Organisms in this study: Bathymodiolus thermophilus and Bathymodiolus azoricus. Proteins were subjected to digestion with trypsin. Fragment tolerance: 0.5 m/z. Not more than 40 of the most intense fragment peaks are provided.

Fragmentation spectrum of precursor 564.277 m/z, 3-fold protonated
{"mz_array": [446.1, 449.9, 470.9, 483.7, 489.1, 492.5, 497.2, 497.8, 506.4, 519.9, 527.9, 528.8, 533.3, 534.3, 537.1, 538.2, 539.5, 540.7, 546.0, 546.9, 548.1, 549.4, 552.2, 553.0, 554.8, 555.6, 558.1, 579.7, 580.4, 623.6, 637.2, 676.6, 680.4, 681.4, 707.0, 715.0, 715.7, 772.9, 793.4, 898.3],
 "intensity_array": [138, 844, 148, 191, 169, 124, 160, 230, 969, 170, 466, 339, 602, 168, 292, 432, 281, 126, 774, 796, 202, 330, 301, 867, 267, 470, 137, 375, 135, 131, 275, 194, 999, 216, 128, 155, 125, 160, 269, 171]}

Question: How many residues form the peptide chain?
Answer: Number of residues: 15.

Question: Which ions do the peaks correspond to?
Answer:
* 446.1 = y4
* 533.3 = y5
* 680.4 = y6
* 793.4 = y7
* 470.9 = y8++
* 527.9 = y9++
* 538.2 = b5
* 637.2 = b6
* 898.3 = b8
* 449.9 = b8++
* 506.4 = b9++
* 579.7 = b10++
* 772.9 = b14++
* 497.2 = b9-H2O++
* 534.3 = y5 M+1
* 681.4 = y6 M+1

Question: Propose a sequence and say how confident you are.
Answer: {"HLGDDVNM[Oxidation]LFSLADK": "secure"}